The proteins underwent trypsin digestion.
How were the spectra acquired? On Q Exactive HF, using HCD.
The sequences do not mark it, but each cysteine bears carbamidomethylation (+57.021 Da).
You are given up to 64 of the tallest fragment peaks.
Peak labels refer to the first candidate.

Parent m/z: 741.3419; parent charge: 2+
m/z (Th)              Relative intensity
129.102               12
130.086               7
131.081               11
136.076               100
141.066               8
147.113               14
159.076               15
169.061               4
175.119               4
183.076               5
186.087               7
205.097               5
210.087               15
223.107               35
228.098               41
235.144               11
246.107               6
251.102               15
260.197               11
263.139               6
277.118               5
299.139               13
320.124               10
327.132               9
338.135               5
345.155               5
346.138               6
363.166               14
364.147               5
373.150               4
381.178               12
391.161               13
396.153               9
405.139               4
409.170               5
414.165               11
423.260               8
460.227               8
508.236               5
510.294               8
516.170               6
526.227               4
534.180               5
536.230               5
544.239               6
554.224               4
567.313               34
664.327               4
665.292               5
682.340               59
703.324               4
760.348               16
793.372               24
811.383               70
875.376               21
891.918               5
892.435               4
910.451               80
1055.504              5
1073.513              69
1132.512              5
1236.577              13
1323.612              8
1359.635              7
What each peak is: 136.076 (Imm-Y) | 910.451 (y8) | 811.383 (y7) | 1073.513 (y9) | 682.340 (y6) | 228.098 (b3-H2O) | 223.107 (internal-SY-CO) | 567.313 (y5) | 793.372 (y7-H2O) | 251.102 (internal-SY) | 159.076 (b2) | 147.113 (y1) | 299.139 (internal-YY-CO) | 391.161 (b4-H2O) | 1236.577 (y10) | 129.102 (y1-H2O) | 381.178 (a4) | 235.144 (internal-YV-CO) | 260.197 (y2) | 131.081 (a2) | 414.165 (internal-SYY) | 320.124 (internal-SSY-H2O) | 327.132 (internal-YY) | 396.153 (internal-SYY-H2O) | 423.260 (y3) | 1323.612 (y11) | 141.066 (b2-H2O) | 510.294 (y4) | 130.086 (y1-NH3) | 246.107 (b3) | 263.139 (internal-YV) | 409.170 (b4) | 1055.504 (y9-H2O) | 338.135 (internal-SSY) | 892.435 (y8-H2O) | 554.224 (b5-H2O) | 664.327 (y6-H2O)
Interpretation: ASSYYVEN(deam)GSYLK [very strong, 99%]
Modifications: deamidation on N8
Chemical formula: C67H96N14O24
Share of listed intensity explained: 81%
Backbone bonds with an ion: 11 of 12
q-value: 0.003
Neutral mass: 1480.669 Da
Stretches of unproven order: A1-S2